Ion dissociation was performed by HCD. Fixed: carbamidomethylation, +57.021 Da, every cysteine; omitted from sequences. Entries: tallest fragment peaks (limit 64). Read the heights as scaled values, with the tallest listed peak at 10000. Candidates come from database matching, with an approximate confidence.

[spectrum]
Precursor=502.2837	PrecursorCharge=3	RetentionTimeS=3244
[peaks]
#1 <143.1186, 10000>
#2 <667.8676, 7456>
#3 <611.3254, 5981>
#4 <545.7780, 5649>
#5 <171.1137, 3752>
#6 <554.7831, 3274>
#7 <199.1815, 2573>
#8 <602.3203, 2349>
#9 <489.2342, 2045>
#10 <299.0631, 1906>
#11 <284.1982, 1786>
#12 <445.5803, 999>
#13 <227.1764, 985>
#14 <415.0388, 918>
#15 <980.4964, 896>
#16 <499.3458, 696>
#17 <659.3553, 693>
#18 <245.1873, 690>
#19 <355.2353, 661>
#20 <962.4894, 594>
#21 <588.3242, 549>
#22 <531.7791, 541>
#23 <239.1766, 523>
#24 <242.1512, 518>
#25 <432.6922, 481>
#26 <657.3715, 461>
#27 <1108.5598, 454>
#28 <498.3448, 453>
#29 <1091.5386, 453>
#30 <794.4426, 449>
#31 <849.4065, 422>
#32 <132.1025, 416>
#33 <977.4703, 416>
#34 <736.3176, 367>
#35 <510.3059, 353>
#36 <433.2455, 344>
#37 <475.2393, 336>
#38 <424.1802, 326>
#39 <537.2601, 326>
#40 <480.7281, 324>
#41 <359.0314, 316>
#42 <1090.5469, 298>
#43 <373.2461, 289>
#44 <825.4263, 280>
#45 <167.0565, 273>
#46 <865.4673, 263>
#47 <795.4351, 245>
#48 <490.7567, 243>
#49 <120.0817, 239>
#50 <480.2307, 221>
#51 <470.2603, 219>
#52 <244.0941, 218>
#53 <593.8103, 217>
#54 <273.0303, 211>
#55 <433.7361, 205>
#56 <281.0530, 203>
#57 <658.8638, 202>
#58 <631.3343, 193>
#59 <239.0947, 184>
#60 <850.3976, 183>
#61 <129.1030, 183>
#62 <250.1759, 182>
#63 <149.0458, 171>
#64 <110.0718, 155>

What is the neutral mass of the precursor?
1503.829 Da = 3 × (m/z − 1.00728).

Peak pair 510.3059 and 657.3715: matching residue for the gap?
Gap 147.0656: phenylalanine (F), residue mass 147.0684.

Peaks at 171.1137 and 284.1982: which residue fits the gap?
A difference of 113.0845 is observed; it matches leucine or isoleucine (L/I), residue mass 113.0841.

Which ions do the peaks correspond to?
ion	m/z
imm. H	110.0718
imm. F	120.0817
y1	132.1025
a2	143.1186
b2	171.1137
y2-18	227.1764
internal-IQ	242.1512
internal-QD	244.0941
y2	245.1873
b3	284.1982
y3-18	355.2353
y3	373.2461
y11^3	445.5803
internal-LIQD	470.2603
y8^2	490.7567
y4	510.3059
y9-18^2	545.7780
y9^2	554.7831
y10-18^2	602.3203
y10^2	611.3254
y5	657.3715
y11-18^2	658.8638
y11-17^2	659.3553
y11^2	667.8676
y7	865.4673
y8-18	962.4894
y8	980.4964
y9-18	1090.5469
y9-17	1091.5386
y9	1108.5598

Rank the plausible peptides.
GLLIQDAHFHQLL
Reliability: 0.99